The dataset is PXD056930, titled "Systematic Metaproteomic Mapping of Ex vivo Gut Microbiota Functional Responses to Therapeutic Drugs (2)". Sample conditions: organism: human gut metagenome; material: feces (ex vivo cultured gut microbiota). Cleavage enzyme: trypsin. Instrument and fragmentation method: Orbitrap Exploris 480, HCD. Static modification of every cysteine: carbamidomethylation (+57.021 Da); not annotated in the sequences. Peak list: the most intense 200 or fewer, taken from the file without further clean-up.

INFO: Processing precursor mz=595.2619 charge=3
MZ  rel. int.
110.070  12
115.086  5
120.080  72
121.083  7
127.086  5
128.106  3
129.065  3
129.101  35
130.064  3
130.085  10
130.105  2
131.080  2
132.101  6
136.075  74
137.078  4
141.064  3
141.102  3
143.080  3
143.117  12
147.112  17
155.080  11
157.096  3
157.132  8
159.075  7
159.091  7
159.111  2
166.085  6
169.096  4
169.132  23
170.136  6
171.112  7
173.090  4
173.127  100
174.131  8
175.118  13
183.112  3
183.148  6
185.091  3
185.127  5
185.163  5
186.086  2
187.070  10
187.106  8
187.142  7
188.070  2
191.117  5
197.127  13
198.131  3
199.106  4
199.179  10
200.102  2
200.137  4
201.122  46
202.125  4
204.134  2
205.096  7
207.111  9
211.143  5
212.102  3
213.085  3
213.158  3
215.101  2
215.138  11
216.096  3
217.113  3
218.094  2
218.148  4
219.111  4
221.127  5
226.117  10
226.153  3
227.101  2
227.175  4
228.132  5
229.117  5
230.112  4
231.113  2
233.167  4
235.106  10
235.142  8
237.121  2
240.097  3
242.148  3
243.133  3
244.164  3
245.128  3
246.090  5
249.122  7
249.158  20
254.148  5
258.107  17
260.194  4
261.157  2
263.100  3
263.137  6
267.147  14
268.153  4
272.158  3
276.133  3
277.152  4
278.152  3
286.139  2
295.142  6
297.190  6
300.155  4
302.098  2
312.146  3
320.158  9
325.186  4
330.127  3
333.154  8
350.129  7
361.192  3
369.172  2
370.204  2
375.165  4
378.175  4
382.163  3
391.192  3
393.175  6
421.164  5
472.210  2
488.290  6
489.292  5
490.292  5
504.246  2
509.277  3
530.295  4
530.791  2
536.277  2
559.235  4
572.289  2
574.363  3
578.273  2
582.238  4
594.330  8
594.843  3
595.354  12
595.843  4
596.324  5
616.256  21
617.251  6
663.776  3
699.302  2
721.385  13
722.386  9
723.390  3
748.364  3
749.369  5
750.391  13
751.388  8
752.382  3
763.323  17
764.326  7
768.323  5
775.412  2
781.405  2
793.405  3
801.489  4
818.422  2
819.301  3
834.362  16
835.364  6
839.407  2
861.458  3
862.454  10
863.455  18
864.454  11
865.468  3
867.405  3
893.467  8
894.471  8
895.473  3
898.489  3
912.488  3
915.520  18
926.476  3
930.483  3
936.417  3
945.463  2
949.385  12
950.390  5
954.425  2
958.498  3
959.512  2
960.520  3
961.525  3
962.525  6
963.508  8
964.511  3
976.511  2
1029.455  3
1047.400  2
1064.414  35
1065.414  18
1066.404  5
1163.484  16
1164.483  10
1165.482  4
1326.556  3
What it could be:
1. SLADAYVDDAFGSCHR (confidence 0.99)
Monoisotopic mass: 1782.7631 Da | Explained intensity: 47% | Bonds covered: 13 of 15 | Measured neutral mass: 1782.764 Da | Order not shown by the fragments: S1-L2, C14-H15
Annotation: 175.118 y1+, 472.210 y3+, 559.235 y4+, 616.256 y5+, 763.323 y6+, 382.163 y6++, 834.362 y7+, 949.385 y8+, 1064.414 y9+, 1163.484 y10+, 582.238 y10++, 1326.556 y11+, 663.776 y11++, 699.302 y12++, 201.122 b2+, 272.158 b3+, 1047.400 y9-NH3+, 183.112 b2-H2O+, 254.148 b3-H2O+, 369.172 b4-H2O+, 173.127 a2+, 244.164 a3+, 157.132 int LA-CO, 159.075 int AD-CO, 185.127 int LA, 187.070 int AD, 187.106 int VD-CO, 191.117 int AF-CO, 205.096 int FG, 207.111 int AY-CO, 215.101 int VD, 219.111 int AF, 235.106 int AY, 235.142 int YV-CO, 258.107 int ADA, 263.137 int YV, 276.133 int AFG, 300.155 int LAD, 302.098 int DDA, 330.127 int VDD, 350.129 int DAY, 110.070 Imm-H, 120.080 Imm-F, 136.075 Imm-Y, 121.083 Imm-F isotope, 137.078 Imm-Y isotope, 174.131 a2+ isotope, 202.125 b2+ isotope, 764.326 y6+ isotope, 835.364 y7+ isotope, 950.390 y8+ isotope, 1065.414 y9+ isotope, 1164.483 y10+ isotope, 1165.482 y10+ 2nd isotope